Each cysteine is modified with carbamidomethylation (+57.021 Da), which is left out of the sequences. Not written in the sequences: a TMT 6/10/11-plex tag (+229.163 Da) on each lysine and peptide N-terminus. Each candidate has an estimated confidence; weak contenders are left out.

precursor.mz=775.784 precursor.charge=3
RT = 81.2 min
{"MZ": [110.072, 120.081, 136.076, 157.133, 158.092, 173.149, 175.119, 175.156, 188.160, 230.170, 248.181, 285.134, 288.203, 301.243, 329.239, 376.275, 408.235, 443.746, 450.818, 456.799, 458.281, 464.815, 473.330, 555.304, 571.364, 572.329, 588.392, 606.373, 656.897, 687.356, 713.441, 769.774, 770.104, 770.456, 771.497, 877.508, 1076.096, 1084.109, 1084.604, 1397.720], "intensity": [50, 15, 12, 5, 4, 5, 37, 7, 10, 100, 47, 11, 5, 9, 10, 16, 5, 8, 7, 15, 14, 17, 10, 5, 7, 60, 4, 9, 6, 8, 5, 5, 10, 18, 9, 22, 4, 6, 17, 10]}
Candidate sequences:
* VELKPGETLNVN[Deamidated]FHLR 0.99
Modifications: deamidation on N12
Monoisotopic mass: 2324.3258 Da
Bonds covered: 12 of 15
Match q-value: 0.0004
Order not shown by the fragments: P5-E7, F13-H14
Ions assigned:
175.119 → y1+
288.203 → y2+
572.329 → y4+
687.356 → y5+
1397.720 → y12+
329.239 → b1+
458.281 → b2+
571.364 → b3+
464.815 → b4++
606.373 → b7++
656.897 → b8++
713.441 → b9++
770.456 → b10++
877.508 → b12++
158.092 → y1-NH3+
408.235 → y3-NH3+
555.304 → y4-NH3+
301.243 → a1+
769.774 → prec-H2O+++
770.104 → prec-NH3+++
285.134 → internal FH
110.072 → imm. H
120.081 → imm. F
230.170 → cleaved tag

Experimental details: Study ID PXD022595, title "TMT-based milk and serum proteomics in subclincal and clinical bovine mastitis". The sample under study is from Bos taurus. Digestion was done with trypsin. MS instrument: Q Exactive.